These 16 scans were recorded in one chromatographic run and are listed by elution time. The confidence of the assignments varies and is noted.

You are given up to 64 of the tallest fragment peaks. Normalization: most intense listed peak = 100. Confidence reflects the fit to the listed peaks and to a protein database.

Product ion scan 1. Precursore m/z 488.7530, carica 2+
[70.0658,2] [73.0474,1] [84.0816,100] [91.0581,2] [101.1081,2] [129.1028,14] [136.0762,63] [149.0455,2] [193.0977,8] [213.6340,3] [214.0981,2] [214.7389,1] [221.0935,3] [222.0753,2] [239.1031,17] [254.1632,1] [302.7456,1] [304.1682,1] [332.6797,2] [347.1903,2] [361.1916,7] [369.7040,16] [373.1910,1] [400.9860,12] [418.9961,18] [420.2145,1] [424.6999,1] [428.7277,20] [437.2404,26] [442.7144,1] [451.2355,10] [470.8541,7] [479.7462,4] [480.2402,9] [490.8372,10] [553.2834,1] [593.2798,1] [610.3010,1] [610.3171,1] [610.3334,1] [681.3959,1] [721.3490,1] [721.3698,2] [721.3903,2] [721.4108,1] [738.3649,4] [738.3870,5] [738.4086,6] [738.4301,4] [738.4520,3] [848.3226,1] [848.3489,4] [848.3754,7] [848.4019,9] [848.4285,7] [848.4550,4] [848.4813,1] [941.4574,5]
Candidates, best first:
- KPRNQGGYG - 90%
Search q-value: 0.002
Fragment annotation:
  70.0658 P immonium
  84.0816 K-NH3 immonium
  101.1081 a1
  136.0762 Y immonium
  221.0935 y2-H2O
  239.1031 y2
  304.1682 b5-NH3++
  332.6797 b6-NH3++
  361.1916 b7-NH3++
  369.7040 b7++
  424.6999 y8++
  451.2355 b8++
  479.7462 prec-H2O++
  480.2402 prec-NH3++
  553.2834 int. PRNQG
  721.3698 b7-NH3
  848.4019 y8

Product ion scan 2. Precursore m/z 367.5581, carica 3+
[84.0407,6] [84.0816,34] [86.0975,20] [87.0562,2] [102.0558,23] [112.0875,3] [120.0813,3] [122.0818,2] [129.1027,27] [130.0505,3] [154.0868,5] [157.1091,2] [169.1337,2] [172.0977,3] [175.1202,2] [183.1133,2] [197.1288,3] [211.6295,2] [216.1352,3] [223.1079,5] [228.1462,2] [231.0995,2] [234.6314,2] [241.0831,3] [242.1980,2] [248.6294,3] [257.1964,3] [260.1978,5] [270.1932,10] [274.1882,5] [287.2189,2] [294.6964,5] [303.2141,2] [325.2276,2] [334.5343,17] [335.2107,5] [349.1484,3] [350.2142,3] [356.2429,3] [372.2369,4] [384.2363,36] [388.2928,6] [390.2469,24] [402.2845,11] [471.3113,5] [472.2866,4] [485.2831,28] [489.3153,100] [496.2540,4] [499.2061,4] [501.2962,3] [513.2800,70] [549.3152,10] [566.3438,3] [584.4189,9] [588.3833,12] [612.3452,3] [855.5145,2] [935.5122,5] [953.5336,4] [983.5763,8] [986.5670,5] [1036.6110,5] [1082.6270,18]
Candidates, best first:
- RLNEVSKRV - 99%
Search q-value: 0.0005
Fragment annotation:
  84.0816 K-NH3 immonium
  86.0975 L/I immonium
  87.0562 N immonium
  102.0558 E immonium
  112.0875 R-NH3 immonium
  216.1352 int. SK
  242.1980 a2
  248.6294 b4-NH3++
  270.1932 b2
  274.1882 y2
  294.6964 y5++
  350.2142 y6-H2O++
  356.2429 a3
  372.2369 int. SKR
  384.2363 b3
  402.2845 y3
  472.2866 y4-NH3
  485.2831 a4
  489.3153 y4
  496.2540 b4-NH3
  513.2800 b4
  588.3833 y5
  612.3452 b5
  983.5763 b8

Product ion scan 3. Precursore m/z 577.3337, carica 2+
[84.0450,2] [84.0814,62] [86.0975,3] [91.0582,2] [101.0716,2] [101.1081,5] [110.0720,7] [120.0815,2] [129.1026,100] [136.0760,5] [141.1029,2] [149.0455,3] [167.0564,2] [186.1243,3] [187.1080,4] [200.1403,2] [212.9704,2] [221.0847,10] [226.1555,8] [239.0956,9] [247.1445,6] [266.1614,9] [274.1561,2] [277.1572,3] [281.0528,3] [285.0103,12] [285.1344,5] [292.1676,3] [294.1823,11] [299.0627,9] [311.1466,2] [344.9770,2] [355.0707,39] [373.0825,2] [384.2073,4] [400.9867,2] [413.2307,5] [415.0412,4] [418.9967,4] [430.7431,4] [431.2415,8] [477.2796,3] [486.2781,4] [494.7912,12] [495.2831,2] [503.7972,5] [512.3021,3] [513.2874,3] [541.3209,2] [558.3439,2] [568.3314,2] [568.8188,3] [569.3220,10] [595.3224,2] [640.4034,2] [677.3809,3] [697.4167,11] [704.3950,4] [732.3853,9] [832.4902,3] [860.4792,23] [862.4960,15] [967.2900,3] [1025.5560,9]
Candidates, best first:
- KYGKVFHKF - 99%
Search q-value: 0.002
Fragment annotation:
  84.0814 K-NH3 immonium
  101.1081 a1
  110.0720 H immonium
  120.0815 F immonium
  136.0760 Y immonium
  274.1561 b2-H2O
  277.1572 y2-NH3
  292.1676 b2
  294.1823 y2
  384.2073 int. VFH
  413.2307 y3-H2O
  430.7431 b7++
  431.2415 y3
  477.2796 b4
  486.2781 b8-NH3++
  494.7912 b8++
  512.3021 int. KVFH
  513.2874 y8++
  558.3439 b5-H2O
  568.3314 prec-H2O++
  568.8188 prec-NH3++
  677.3809 y5
  832.4902 a7
  860.4792 b7
  862.4960 y7
  1025.5560 y8

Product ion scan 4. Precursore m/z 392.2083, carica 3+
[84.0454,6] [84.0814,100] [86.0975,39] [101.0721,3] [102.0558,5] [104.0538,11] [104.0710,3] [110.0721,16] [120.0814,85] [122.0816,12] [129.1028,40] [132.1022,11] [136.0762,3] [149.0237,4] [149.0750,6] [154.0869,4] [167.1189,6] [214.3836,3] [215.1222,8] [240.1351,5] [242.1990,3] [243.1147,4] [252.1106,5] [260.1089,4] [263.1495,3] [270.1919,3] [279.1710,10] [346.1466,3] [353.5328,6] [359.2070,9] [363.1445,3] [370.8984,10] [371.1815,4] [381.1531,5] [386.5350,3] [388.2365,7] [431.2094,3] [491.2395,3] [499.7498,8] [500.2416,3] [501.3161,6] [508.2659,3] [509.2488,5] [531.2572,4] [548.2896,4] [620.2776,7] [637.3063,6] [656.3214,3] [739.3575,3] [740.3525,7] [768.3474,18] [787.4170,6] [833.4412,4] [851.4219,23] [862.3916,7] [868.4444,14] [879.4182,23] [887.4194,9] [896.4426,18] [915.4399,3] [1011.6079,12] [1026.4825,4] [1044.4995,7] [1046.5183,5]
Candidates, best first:
- KMQKENHFL - 98%
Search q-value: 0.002
Fragment annotation:
  84.0454 E-H2O immonium
  84.0814 K-NH3 immonium
  86.0975 L/I immonium
  101.0721 Q immonium
  102.0558 E immonium
  104.0538 M immonium
  110.0721 H immonium
  120.0814 F immonium
  132.1022 y1
  243.1147 b2-NH3
  279.1710 y2
  363.1445 int. ENH-H2O
  381.1531 int. ENH
  386.5350 prec-NH3+++
  509.2488 int. KENH
  787.4170 y6
  868.4444 a7
  879.4182 b7-NH3
  896.4426 b7
  1026.4825 b8-NH3
  1046.5183 y8

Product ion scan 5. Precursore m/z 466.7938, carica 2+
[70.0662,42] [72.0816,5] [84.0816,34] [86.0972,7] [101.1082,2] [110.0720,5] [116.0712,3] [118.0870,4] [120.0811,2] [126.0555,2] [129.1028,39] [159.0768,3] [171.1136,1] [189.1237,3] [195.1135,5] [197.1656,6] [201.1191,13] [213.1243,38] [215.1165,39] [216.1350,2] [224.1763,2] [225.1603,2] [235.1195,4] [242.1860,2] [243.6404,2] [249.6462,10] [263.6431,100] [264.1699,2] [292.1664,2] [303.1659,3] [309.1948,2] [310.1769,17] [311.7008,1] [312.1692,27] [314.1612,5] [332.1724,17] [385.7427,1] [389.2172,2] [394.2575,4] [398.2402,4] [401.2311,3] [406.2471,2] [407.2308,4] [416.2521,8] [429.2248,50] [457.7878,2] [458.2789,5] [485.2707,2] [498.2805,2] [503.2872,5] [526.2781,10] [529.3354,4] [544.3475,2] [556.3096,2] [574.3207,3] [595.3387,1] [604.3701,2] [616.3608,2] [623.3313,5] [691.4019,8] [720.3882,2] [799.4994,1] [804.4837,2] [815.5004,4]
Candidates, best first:
- KLSSKLSAV - 90%
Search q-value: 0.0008
Fragment annotation:
  72.0816 V immonium
  84.0816 K-NH3 immonium
  86.0972 L/I immonium
  101.1082 a1
  118.0870 y1
  171.1136 y2-H2O
  189.1237 y2
  224.1763 b2-H2O
  225.1603 b2-NH3
  242.1860 b2
  398.2402 b4-H2O
  416.2521 b4
  457.7878 prec-H2O++
  458.2789 prec-NH3++
  544.3475 b5
  604.3701 y6
  691.4019 y7
  804.4837 y8
  815.5004 b8

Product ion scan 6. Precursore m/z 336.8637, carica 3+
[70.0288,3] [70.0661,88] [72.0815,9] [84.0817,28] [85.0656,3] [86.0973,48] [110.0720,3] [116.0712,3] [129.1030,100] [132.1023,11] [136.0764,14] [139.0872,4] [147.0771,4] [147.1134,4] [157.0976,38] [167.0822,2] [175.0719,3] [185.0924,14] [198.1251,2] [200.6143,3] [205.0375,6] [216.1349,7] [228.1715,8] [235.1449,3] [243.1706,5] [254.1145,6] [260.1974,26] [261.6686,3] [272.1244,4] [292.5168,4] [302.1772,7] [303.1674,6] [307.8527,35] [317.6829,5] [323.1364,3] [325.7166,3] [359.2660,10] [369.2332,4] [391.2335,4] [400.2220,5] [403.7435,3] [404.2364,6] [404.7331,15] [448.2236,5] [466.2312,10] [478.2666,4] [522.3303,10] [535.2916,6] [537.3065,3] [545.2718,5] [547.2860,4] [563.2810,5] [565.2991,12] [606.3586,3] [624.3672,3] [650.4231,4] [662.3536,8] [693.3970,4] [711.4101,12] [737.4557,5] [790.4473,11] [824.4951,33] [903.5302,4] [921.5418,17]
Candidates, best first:
- SPSSKYVKL - 99%
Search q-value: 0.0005
Fragment annotation:
  70.0661 P immonium
  72.0815 V immonium
  84.0817 K-NH3 immonium
  86.0973 L/I immonium
  132.1023 y1
  136.0764 Y immonium
  147.0771 int. SS-CO
  157.0976 a2
  167.0822 b2-H2O
  175.0719 int. SS
  185.0924 b2
  198.1251 int. SK-H2O
  216.1349 int. SK
  228.1715 int. VK
  243.1706 y2-NH3
  254.1145 b3-H2O
  260.1974 y2
  261.6686 y4++
  272.1244 b3
  303.1674 int. SSK
  307.8527 y8+++
  325.7166 y5++
  359.2660 y3
  369.2332 y6++
  391.2335 int. KYV
  400.2220 int. PSSK
  403.7435 y7-H2O++
  404.2364 y7-NH3++
  466.2312 int. SSKY
  478.2666 int. SKYV
  522.3303 y4
  563.2810 int. PSSKY
  650.4231 y5
  662.3536 int. PSSKYV
  737.4557 y6
  824.4951 y7
  903.5302 y8-H2O
  921.5418 y8

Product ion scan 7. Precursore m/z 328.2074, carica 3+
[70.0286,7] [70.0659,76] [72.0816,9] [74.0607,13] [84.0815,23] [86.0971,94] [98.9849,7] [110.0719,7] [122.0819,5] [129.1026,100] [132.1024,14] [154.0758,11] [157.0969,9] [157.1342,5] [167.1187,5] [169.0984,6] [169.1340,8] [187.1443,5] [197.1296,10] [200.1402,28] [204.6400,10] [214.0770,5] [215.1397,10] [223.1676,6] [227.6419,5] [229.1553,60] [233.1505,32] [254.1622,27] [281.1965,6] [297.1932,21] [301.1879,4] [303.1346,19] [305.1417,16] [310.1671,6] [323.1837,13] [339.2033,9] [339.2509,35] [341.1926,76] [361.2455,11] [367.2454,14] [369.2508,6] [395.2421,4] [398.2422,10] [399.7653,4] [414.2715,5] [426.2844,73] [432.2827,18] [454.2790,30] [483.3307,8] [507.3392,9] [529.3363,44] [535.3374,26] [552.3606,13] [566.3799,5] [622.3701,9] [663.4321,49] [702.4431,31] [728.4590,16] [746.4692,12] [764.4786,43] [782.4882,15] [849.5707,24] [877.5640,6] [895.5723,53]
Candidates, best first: no peptide assigned

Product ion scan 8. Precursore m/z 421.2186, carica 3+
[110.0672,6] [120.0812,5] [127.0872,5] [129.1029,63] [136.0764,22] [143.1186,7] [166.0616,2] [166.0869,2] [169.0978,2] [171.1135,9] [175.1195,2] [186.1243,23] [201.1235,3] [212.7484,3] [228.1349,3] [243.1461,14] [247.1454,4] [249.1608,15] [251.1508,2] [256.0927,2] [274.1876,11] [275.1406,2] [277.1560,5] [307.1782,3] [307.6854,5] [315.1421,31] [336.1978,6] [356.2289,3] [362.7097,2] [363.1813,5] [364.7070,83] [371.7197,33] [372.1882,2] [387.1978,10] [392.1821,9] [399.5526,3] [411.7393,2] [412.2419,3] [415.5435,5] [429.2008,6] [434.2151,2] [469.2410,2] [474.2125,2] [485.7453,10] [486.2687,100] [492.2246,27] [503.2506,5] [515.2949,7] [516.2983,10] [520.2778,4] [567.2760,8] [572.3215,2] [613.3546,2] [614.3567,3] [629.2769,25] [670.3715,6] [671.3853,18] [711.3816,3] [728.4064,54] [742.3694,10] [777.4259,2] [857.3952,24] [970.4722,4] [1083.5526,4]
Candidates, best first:
- KYLDIHERMG - 99%
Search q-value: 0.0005
Fragment annotation:
  136.0764 Y immonium
  275.1406 b2-NH3
  315.1421 y5++
  363.1813 y3
  392.1821 int. YLD
  415.5435 prec-NH3+++
  429.2008 y7++
  474.2125 y4-H2O
  485.7453 y8++
  492.2246 y4
  503.2506 b4-NH3
  520.2778 b4
  567.2760 y9++
  742.3694 y6
  857.3952 y7
  970.4722 y8

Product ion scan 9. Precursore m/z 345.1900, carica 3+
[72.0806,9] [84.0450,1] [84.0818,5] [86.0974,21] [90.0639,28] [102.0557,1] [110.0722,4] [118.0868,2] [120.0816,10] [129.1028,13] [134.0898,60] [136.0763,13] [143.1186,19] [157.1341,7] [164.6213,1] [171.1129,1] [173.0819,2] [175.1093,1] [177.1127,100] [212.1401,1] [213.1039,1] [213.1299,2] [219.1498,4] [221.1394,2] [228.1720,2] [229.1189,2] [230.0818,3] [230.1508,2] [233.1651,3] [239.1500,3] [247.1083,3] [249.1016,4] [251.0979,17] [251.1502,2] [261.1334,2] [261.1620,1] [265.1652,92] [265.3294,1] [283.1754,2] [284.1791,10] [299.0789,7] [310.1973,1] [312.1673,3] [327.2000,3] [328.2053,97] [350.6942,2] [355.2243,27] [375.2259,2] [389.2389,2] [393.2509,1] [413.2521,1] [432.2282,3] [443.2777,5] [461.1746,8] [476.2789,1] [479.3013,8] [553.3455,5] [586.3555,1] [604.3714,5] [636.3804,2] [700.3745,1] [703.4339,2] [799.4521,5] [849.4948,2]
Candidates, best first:
- GLYM[+15.9949]KLHGV - 90%
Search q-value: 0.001
Fragment annotation:
  72.0806 V immonium
  84.0818 K-NH3 immonium
  86.0974 L/I immonium
  110.0722 H immonium
  118.0868 y1
  136.0763 Y immonium
  143.1186 a2
  171.1129 b2
  175.1093 y2
  213.1299 y4++
  312.1673 y3
  350.6942 y6++
  432.2282 y7++
  553.3455 y5
  636.3804 y6-CH4SO
  700.3745 y6
  799.4521 y7-CH4SO

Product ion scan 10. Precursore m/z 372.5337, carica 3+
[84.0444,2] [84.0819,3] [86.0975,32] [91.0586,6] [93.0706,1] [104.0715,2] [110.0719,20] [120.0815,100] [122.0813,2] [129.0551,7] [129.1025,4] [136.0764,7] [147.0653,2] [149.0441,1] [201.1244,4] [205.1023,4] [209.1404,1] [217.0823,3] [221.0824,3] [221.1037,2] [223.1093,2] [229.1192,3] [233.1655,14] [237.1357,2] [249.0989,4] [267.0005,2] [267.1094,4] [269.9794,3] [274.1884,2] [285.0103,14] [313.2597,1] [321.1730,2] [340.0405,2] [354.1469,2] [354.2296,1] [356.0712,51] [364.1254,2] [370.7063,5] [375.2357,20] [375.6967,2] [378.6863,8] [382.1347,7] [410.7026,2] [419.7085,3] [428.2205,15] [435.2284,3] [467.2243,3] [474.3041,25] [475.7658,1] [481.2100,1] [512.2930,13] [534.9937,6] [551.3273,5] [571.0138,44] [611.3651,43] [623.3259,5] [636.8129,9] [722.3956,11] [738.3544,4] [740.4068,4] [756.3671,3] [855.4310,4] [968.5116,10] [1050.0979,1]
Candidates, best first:
- FIDEHVTRV - 99%
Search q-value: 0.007
Fragment annotation:
  84.0444 E-H2O immonium
  86.0975 L/I immonium
  110.0719 H immonium
  120.0815 F immonium
  201.1244 int. VT
  209.1404 int. HV-CO
  229.1192 int. ID
  233.1655 a2
  237.1357 int. HV
  249.0989 int. EH-H2O
  267.1094 int. EH
  274.1884 y2
  364.1254 int. DEH-H2O
  370.7063 y6++
  375.2357 y3
  382.1347 int. DEH
  419.7085 y7-NH3++
  428.2205 y7++
  467.2243 int. EHVT
  474.3041 y4
  611.3651 y5
  722.3956 y6-H2O
  740.4068 y6
  855.4310 y7
  968.5116 y8

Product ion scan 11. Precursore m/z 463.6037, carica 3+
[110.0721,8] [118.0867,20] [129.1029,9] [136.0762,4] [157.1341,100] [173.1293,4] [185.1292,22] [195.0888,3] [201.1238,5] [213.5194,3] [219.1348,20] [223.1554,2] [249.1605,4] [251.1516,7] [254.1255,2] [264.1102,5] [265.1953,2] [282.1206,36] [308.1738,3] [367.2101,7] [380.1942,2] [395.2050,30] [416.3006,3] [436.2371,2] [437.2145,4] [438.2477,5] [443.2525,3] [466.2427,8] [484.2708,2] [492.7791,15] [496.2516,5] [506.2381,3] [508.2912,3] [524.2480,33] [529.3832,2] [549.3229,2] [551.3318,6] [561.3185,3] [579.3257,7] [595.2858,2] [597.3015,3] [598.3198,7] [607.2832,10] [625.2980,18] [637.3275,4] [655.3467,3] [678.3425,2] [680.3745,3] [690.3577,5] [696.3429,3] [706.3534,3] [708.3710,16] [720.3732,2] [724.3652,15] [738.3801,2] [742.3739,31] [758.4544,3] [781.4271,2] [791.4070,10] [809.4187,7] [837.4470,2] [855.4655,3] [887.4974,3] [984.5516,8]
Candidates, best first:
- KYLPENDLKRL - 90%
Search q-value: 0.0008
Fragment annotation:
  136.0762 Y immonium
  265.1953 y4++
  416.3006 y3
  484.2708 y8-NH3++
  492.7791 y8++
  529.3832 y4
  549.3229 y9++
  758.4544 y6
  887.4974 y7
  984.5516 y8

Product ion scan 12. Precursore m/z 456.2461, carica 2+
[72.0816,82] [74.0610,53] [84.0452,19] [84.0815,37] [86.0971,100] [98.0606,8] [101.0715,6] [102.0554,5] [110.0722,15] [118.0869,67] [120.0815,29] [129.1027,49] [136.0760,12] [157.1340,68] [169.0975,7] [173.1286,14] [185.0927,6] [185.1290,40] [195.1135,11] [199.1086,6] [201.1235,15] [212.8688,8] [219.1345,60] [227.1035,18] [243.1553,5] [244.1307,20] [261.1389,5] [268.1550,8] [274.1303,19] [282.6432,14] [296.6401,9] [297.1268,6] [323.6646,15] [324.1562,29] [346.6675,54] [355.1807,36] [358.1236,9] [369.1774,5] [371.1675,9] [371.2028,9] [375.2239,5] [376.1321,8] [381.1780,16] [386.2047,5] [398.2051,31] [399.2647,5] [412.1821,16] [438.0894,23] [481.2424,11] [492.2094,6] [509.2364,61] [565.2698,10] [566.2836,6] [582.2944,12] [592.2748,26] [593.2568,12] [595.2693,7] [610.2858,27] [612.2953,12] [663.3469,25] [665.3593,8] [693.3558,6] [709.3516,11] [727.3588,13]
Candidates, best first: unassigned

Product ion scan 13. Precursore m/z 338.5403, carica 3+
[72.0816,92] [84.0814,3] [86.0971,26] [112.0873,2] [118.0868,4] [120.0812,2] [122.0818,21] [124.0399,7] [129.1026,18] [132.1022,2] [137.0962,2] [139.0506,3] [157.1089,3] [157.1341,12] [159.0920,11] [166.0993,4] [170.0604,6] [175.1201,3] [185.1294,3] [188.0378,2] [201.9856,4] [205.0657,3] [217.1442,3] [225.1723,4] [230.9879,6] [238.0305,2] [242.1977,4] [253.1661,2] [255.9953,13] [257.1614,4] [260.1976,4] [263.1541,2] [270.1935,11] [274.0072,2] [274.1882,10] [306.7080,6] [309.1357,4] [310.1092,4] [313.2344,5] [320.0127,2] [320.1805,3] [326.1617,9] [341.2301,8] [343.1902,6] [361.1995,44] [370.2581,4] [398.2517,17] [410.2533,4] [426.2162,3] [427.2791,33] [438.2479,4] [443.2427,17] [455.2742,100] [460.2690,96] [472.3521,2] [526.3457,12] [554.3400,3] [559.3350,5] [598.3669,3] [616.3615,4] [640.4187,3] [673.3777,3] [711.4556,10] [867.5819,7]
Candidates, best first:
- RLAGGVWRV - 99%
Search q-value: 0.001
Fragment annotation:
  72.0816 V immonium
  86.0971 L/I immonium
  112.0873 R-NH3 immonium
  118.0868 y1
  157.1341 int. LA-CO
  159.0920 W immonium
  185.1294 int. LA
  242.1977 a2
  253.1661 b2-NH3
  257.1614 y2-NH3
  270.1935 b2
  274.1882 y2
  313.2344 a3
  341.2301 b3
  343.1902 int. WR
  370.2581 a4
  398.2517 b4
  427.2791 a5
  438.2479 b5-NH3
  443.2427 y3-NH3
  455.2742 b5
  460.2690 y3
  526.3457 a6
  554.3400 b6
  559.3350 y4
  616.3615 y5
  673.3777 y6

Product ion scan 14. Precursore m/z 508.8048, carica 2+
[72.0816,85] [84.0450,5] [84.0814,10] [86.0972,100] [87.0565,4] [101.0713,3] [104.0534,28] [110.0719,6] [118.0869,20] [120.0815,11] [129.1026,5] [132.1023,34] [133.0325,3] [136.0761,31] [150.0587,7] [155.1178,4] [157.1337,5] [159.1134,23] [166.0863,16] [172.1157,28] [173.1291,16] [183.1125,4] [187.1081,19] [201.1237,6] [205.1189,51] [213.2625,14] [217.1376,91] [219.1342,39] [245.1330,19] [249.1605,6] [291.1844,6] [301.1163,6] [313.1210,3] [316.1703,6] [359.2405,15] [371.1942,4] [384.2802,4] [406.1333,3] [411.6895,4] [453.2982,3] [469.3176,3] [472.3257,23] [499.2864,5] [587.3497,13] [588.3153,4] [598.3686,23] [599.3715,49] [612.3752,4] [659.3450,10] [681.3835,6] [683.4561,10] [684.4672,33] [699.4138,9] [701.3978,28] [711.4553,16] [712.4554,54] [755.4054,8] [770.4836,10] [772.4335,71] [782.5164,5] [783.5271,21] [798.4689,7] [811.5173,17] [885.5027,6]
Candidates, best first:
- KLQELSVSL - 80%
- none of these - 20%
Fragment annotation:
  72.0816 V immonium
  84.0450 E-H2O immonium
  84.0814 K-NH3 immonium
  86.0972 L/I immonium
  101.0713 Q immonium
  132.1023 y1
  201.1237 y2-H2O
  219.1342 y2
  371.1942 int. LQE
  499.2864 b4
  612.3752 b5
  681.3835 b6-H2O
  699.4138 b6
  798.4689 b7
  885.5027 b8

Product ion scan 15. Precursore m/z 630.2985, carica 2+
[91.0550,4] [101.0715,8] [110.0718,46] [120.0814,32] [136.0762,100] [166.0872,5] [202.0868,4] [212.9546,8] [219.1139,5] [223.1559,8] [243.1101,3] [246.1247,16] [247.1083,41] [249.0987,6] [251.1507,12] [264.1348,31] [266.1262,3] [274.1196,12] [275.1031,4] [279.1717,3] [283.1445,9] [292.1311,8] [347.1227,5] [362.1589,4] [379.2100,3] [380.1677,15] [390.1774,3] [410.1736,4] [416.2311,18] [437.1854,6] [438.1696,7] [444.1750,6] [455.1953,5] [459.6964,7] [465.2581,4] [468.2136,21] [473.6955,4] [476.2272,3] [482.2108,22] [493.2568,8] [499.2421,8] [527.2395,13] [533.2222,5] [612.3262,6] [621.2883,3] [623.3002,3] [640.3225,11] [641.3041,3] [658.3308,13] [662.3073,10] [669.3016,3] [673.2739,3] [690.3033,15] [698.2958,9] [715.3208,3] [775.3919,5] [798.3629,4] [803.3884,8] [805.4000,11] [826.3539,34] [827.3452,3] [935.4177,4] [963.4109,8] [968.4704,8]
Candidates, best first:
- QYYFNQHIF - 99%
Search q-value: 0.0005
Fragment annotation:
  101.0715 a1
  110.0718 H immonium
  120.0814 F immonium
  136.0762 Y immonium
  166.0872 y1
  223.1559 int. HI-CO
  243.1101 int. NQ
  251.1507 int. HI
  264.1348 a2
  266.1262 int. QH
  274.1196 b2-H2O
  275.1031 b2-NH3
  279.1717 y2
  292.1311 b2
  379.2100 int. QHI
  380.1677 int. NQH
  390.1774 int. FNQ
  416.2311 y3
  437.1854 b3-H2O
  438.1696 b3-NH3
  455.1953 b3
  476.2272 y7-NH3++
  482.2108 b7-H2O++
  493.2568 int. NQHI
  527.2395 int. FNQH
  621.2883 prec-H2O++
  641.3041 y5-NH3
  658.3308 y5
  698.2958 b5-H2O
  805.4000 y6
  826.3539 b6-H2O
  827.3452 b6-NH3
  963.4109 b7-H2O
  968.4704 y7

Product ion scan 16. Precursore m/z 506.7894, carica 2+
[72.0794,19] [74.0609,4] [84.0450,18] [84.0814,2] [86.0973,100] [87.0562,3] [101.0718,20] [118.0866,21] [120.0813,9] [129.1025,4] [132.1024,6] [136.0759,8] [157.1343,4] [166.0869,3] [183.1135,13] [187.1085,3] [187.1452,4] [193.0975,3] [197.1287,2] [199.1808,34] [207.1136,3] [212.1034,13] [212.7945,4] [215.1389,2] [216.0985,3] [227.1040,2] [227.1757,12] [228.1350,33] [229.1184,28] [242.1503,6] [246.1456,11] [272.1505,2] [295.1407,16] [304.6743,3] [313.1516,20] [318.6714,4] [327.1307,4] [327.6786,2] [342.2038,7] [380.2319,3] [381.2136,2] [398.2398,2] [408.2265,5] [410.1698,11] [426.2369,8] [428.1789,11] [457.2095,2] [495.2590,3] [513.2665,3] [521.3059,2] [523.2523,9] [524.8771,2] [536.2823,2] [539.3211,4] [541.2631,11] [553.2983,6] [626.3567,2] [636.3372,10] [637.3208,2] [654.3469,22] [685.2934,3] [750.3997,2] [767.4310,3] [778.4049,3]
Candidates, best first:
- LIDPNTLQV - 95%
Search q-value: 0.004
Fragment annotation:
  72.0794 V immonium
  74.0609 T immonium
  84.0450 Q-NH3 immonium
  86.0973 L/I immonium
  87.0562 N immonium
  101.0718 Q immonium
  118.0866 y1
  187.1452 int. TL-CO
  197.1287 int. TL-H2O
  199.1808 a2
  212.1034 int. PN
  215.1389 int. TL
  216.0985 int. NT
  227.1757 b2
  228.1350 y2-H2O
  229.1184 y2-NH3
  242.1503 int. LQ
  246.1456 y2
  295.1407 int. PNT-H2O
  313.1516 int. PNT
  327.1307 int. DPN
  342.2038 b3
  426.2369 int. PNTL
  428.1789 int. DPNT
  553.2983 b5
  626.3567 a6
  636.3372 b6-H2O
  637.3208 b6-NH3
  654.3469 b6
  750.3997 b7-NH3
  767.4310 b7

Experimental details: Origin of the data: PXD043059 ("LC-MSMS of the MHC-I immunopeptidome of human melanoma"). The sample derives from Homo sapiens. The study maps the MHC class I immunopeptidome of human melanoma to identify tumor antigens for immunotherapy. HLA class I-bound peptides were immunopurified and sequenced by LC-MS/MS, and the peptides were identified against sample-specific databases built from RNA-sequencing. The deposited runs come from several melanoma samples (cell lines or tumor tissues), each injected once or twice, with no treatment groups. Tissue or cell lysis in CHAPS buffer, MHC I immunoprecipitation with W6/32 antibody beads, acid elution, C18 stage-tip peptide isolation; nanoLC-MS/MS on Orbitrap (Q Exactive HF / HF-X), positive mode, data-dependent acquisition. The sample: extract: MHC class I immunoprecipitated peptides. The samples were not digested with a protease.